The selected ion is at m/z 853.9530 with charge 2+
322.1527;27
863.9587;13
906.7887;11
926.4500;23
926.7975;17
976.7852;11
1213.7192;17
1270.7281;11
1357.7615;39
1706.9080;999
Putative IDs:
* WYSGPTLLEALESLK [low, 60%]
* anything else [low, 40%]
Peak annotations: 1706.9080 is precursor, 1357.7615 is y13, 322.1527 is a2, 1213.7192 is y11, 1270.7281 is y12

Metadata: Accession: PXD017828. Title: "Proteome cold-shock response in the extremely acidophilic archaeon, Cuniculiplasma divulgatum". Taxonomy: Cuniculiplasma divulgatum. Conditions of this sample: strain: S5 (JCM 30642T); material: cells; medium: modified DSMZ medium 88. Proteolytic enzyme: trypsin.